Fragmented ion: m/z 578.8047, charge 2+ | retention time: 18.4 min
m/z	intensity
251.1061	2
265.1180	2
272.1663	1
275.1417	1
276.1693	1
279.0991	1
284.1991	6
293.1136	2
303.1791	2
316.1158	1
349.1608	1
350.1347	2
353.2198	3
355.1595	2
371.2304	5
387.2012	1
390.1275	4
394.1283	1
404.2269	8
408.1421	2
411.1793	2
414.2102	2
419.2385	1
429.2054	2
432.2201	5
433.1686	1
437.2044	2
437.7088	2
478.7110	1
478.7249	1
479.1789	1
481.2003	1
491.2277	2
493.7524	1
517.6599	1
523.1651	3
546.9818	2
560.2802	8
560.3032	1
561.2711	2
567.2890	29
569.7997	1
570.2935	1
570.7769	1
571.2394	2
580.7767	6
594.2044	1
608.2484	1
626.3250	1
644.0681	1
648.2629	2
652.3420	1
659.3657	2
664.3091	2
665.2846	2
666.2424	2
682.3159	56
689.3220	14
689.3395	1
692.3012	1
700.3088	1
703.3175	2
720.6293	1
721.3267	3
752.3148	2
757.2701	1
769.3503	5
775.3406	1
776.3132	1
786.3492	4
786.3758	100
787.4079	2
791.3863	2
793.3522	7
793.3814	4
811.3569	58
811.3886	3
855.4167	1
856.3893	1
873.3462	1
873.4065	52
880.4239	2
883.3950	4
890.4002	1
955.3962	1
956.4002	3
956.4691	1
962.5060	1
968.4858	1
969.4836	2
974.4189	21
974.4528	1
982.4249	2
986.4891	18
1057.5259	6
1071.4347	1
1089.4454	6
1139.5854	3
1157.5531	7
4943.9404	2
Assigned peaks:
m/z 284.1991: b3
m/z 303.1791: y2
m/z 353.2198: b4-18
m/z 355.1595: PEQ internal
m/z 371.2304: b4
m/z 414.2102: y3-18
m/z 432.2201: y3
m/z 437.2044: y7(2+)
m/z 493.7524: y8(2+)
m/z 560.2802: y4
m/z 569.7997: p-18(2+)
m/z 570.2935: p-17(2+)
m/z 689.3220: y5
m/z 769.3503: y6-17
m/z 786.3758: y6
m/z 856.3893: y7-17
m/z 873.4065: y7
m/z 968.4858: y8-18
m/z 986.4891: y8
m/z 1057.5259: y9
Match: VALSPEQEQR
Probability correct: 99%
Calculated monoisotopic mass: 1155.5884 Da
Precursor error: +5.6 ppm
Precursor neutral mass: 1155.595 Da
Order not shown by the fragments: Q9-R10

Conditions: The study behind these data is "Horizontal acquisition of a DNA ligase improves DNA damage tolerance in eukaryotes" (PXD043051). The sample material stems from Adineta vaga. The sample: material: whole animal soluble protein extract. The digest was prepared with trypsin. Instrument of acquisition: timsTOF Pro.